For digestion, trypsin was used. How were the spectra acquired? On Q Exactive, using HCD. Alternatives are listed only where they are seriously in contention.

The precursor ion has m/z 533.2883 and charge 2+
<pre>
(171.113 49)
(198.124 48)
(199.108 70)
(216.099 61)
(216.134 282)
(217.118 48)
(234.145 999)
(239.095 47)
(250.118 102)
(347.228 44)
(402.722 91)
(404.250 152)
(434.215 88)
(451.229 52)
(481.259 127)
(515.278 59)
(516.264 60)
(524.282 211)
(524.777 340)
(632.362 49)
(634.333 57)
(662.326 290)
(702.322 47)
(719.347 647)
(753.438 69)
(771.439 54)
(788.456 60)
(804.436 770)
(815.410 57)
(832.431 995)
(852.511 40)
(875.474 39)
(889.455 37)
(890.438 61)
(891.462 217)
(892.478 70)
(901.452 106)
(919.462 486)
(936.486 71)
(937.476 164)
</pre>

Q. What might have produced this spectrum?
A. NYRVEGISK
Match confidence: almost certain, 99%

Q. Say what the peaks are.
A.
mz,ion
171.113,int GI
216.134,y2-H2O
217.118,y2-NH3
234.145,y2
250.118,a2
347.228,y3
404.250,y4
434.215,b3
451.229,b8-H2O 2+
524.282,precursor-H2O 2+
524.777,precursor-NH3 2+
632.362,y6
634.333,a5
662.326,b5
702.322,b6-NH3
719.347,b6
771.439,y7-NH3
788.456,y7
804.436,a7
815.410,b7-NH3
832.431,b7
891.462,a8
901.452,b8-H2O
919.462,b8

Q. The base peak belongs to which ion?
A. For m/z 234.145, the assignment is y2: the last 2 residues (SK), charge 1+.

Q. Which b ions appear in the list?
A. b3, b5, b6, b7 and b8.